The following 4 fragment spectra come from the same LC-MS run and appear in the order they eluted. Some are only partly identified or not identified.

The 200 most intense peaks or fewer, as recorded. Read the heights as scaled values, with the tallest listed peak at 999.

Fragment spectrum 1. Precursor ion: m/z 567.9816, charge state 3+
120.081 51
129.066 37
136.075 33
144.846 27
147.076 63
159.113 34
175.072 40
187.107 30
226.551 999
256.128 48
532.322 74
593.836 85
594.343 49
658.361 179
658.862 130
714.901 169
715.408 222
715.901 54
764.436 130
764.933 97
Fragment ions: 532.322 [y4]; 593.836 [y10++]; 658.361 [y11++]; 714.901 [y12++]; 764.436 [y13++]; 175.072 [b2]; 256.128 [b3-H2O]; 147.076 [a2]; 120.081 [immonium F]; 658.862 [y11++ isotope]; 715.408 [y12++ isotope]; 764.933 [y13++ isotope]
Best match: SSVLENLVGRDFLPR, probability 0.90

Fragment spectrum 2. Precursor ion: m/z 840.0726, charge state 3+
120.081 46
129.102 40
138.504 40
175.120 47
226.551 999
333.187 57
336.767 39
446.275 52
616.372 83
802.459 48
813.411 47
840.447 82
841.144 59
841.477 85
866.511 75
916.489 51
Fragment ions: 175.120 [y1]; 333.187 [y3]; 446.275 [y4]; 616.372 [y6]; 802.459 [y7]; 916.489 [y8]; 120.081 [immonium F]
Best match: LDTLVAHDFDAGAM[Oxidation]ENWGLITGR, probability 0.90

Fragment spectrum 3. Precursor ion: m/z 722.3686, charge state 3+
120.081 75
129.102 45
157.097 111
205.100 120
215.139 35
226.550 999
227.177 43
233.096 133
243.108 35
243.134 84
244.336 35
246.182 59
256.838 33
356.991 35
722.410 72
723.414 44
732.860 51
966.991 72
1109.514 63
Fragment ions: 246.182 [y2]; 1109.514 [y10]; 732.860 [y13++]; 233.096 [b2]; 129.102 [y1-H2O]; 205.100 [a2]; 120.081 [immonium F]
Best match: TMLELLNQLDGFDTRGDVK, probability 0.60

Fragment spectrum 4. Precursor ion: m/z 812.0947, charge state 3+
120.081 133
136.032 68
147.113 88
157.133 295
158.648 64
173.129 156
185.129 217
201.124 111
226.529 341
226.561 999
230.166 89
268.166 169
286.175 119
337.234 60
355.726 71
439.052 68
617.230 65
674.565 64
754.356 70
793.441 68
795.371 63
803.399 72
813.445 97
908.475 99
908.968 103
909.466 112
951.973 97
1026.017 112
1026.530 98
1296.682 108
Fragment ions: 147.113 [y1]; 793.441 [y7]; 1296.682 [y11]; 908.475 [y16++]; 951.973 [y17++]; 185.129 [b2]; 286.175 [b3]; 268.166 [b3-H2O]; 157.133 [a2]; 120.081 [immonium F]; 908.968 [y16++ isotope]; 909.466 [y16++ 2nd isotope]
Best match: ALTVFSPDGHLFQVEYALEAVK, probability 0.90

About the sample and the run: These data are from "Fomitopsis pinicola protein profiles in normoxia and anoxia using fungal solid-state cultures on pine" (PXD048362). The biological source of the sample is Fomitopsis pinicola. Digestion: trypsin. MS instrument: Orbitrap Exploris 480.